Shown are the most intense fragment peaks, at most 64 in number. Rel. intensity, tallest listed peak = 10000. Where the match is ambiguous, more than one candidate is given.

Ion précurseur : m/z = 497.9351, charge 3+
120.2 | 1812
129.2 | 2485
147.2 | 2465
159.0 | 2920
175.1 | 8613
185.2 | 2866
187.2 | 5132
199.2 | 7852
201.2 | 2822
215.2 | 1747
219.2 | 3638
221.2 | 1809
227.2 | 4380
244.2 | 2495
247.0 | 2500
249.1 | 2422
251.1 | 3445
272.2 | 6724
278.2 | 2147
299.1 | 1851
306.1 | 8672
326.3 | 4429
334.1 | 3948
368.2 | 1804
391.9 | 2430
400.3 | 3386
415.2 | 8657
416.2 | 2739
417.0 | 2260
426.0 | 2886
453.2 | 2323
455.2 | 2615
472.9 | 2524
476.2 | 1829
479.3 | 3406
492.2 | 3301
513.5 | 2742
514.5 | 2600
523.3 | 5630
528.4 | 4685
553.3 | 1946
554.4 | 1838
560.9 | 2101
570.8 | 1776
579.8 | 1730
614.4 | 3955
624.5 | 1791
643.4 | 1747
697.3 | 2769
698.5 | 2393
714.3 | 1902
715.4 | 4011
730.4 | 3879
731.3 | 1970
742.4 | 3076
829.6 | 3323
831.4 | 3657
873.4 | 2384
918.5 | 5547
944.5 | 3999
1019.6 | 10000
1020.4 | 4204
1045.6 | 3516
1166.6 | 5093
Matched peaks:
147.2,y1
278.2,y2
415.2,y3
528.4,y4
643.4,y5
730.4,y6
244.2,y6^3+
831.4,y7
918.5,y8
1019.6,y9
1166.6,y10
227.2,b2
326.3,b3
129.2,y1-H2O
624.5,y11-H2O^2+
199.2,a2
492.2,parent-H2O^3+
120.2,imm F
731.3,y6 isotope
1020.4,y9 isotope
Candidates, best first:
- ILVFTSTSDIHMK 0.99
Formula: C67H110N16O20S | Explained intensity: 37% | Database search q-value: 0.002

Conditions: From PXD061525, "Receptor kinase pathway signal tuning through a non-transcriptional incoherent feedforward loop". The sample originates from Arabidopsis thaliana. Recorded for this sample: treatment: CLE45 peptide; material: roots; dose: 20 nM; time: 3 h treatment; extract: anti-GFP immunoprecipitate, gel lane 15-250 kDa. The digestion used trypsin. Instrument for these spectra: Orbitrap Fusion. Expect fragment mass errors of up to 0.5 m/z.